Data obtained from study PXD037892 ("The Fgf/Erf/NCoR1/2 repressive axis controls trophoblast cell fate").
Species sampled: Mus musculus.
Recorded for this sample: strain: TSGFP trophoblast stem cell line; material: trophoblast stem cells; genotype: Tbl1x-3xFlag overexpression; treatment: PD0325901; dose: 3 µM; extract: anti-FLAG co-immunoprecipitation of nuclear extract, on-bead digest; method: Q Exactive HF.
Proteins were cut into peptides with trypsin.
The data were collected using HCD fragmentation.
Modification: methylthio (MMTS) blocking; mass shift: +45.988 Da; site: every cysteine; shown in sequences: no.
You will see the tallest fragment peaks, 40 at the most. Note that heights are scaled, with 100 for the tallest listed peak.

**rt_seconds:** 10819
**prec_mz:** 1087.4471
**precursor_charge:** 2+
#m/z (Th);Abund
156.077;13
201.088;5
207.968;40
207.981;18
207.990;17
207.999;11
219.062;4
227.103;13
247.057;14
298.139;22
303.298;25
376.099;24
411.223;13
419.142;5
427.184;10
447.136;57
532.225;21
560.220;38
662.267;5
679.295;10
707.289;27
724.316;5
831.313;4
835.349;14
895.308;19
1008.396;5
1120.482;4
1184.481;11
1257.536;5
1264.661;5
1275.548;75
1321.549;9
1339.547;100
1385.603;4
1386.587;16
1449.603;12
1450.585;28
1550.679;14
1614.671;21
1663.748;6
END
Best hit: CPEALFQPSFLGM[+15.9949]ESCGIH
Posterior probability: 0.99
Modified residues: oxidation on M13; Elemental formula: C93H140N22O28S5; Calculated monoisotopic mass: 2172.8811 Da; Precursor mass error: -0.7 ppm; Cleavages seen: 9 of 18; Neutral mass: 2172.880 Da; Specificity: one end was not made by the enzyme
Explained peaks: 156.077 [y1] | 895.308 [y8] | 1008.396 [y9] | 1339.547 [y12] | 1614.671 [y14] | 247.057 [b2] | 376.099 [b3] | 447.136 [b4] | 560.220 [b5] | 707.289 [b6] | 835.349 [b7] | 831.313 [y8-CH4SO] | 1275.548 [y12-CH4SO] | 1449.603 [y13-H2O] | 1450.585 [y13-NH3] | 1550.679 [y14-CH4SO] | 219.062 [a2] | 419.142 [a4] | 532.225 [a5] | 679.295 [a6] | 201.088 [internal-EA] | 227.103 [internal-PE] | 298.139 [internal-PEA] | 411.223 [internal-PEAL]